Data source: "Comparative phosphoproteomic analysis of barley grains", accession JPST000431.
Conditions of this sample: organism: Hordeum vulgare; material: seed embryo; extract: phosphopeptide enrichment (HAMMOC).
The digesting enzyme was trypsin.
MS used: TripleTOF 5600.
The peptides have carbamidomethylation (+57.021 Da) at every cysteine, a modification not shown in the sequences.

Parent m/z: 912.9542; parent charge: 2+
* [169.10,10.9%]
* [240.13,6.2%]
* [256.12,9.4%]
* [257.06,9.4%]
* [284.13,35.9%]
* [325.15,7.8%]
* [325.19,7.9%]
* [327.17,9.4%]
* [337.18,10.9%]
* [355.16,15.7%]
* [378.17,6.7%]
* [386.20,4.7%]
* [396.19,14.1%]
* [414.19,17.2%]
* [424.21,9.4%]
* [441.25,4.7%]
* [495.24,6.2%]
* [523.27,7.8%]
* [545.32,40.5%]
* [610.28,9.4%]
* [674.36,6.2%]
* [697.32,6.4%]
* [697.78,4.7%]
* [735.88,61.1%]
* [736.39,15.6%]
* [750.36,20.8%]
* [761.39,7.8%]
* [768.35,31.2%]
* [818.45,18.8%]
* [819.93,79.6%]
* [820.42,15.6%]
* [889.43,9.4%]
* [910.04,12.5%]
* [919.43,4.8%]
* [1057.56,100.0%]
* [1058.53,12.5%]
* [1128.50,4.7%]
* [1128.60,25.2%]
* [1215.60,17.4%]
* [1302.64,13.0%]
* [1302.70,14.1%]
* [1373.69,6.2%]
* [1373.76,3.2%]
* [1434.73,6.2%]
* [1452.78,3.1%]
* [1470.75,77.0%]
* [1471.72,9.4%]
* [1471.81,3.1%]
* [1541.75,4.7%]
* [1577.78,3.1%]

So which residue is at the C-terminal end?
K = lysine.

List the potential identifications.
{"DAPAPASSAPAAGSEPTVTK": 0.99}

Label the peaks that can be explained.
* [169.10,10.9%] int(AP)
* [240.13,6.2%] n/a
* [256.12,9.4%] n/a
* [257.06,9.4%] n/a
* [284.13,35.9%] b3
* [325.15,7.8%] n/a
* [325.19,7.9%] n/a
* [327.17,9.4%] n/a
* [337.18,10.9%] int(APAP)
* [355.16,15.7%] b4
* [378.17,6.7%] n/a
* [386.20,4.7%] n/a
* [396.19,14.1%] n/a
* [414.19,17.2%] n/a
* [424.21,9.4%] n/a
* [441.25,4.7%] n/a
* [495.24,6.2%] n/a
* [523.27,7.8%] n/a
* [545.32,40.5%] y5
* [610.28,9.4%] b7
* [674.36,6.2%] y6
* [697.32,6.4%] b8
* [697.78,4.7%] n/a
* [735.88,61.1%] y16 2+
* [736.39,15.6%] n/a
* [750.36,20.8%] n/a
* [761.39,7.8%] y7
* [768.35,31.2%] b9
* [818.45,18.8%] n/a
* [819.93,79.6%] y18 2+
* [820.42,15.6%] n/a
* [889.43,9.4%] n/a
* [910.04,12.5%] n/a
* [919.43,4.8%] n/a
* [1057.56,100.0%] y11
* [1058.53,12.5%] n/a
* [1128.50,4.7%] n/a
* [1128.60,25.2%] y12
* [1215.60,17.4%] y13
* [1302.64,13.0%] y14
* [1302.70,14.1%] n/a
* [1373.69,6.2%] y15
* [1373.76,3.2%] n/a
* [1434.73,6.2%] n/a
* [1452.78,3.1%] n/a
* [1470.75,77.0%] y16
* [1471.72,9.4%] n/a
* [1471.81,3.1%] n/a
* [1541.75,4.7%] n/a
* [1577.78,3.1%] n/a

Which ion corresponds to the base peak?
At m/z 1057.56: y11, corresponding to the last 11 residues (PAAGSEPTVTK), charge 1+.

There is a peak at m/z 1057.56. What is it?
m/z: 1057.56 | Ion: y11 | Description: the last 11 residues (PAAGSEPTVTK), charge 1+

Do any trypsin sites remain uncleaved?
None present.

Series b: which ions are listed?
b3, b4, b7, b8 and b9.